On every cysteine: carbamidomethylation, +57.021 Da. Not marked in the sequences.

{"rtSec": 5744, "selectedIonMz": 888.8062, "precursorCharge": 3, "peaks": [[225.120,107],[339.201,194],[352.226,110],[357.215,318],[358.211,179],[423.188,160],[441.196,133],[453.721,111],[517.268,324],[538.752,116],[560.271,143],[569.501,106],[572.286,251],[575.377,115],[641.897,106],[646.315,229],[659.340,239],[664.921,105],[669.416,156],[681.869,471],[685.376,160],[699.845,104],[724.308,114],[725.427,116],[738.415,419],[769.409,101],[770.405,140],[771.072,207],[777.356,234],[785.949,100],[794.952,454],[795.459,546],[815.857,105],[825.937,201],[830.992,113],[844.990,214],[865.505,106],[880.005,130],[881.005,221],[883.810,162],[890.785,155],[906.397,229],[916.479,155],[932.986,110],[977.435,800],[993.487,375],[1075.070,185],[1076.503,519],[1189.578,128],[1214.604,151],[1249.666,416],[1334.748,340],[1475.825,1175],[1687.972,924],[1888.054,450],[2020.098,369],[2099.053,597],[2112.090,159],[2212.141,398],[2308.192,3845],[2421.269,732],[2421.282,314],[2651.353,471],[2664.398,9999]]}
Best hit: DKLPTFVDVPHLLLVAEMEGVEGR
Reliability: 99%
PTMs: none
Precursor error: -0.9 ppm
Matched intensity: 75%
Peak identities: 339.201 (b3-H2O); 357.215 (b3); 517.268 (y5); 538.752 (y10^2+); 560.271 (PTFVD internal); 646.315 (y6); 659.340 (PTFVDV internal); 681.869 (b12^2+); 738.415 (b13^2+); 777.356 (y7); 785.949 (b14-H2O^2+); 794.952 (b14^2+); 795.459 (b14^2+ iso1); 880.005 (b16^2+); 906.397 (y8); 916.479 (b8); 977.435 (y9); 1076.503 (y10); 1189.578 (y11); 1249.666 (b11); 1475.825 (b13); 1687.972 (b15); 1888.054 (b17); 2308.192 (y21); 2421.282 (y22); 2664.398 (parent)

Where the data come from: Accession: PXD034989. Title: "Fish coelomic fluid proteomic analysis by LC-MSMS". The sample was digested using trypsin. The peptides were measured on timsTOF Pro.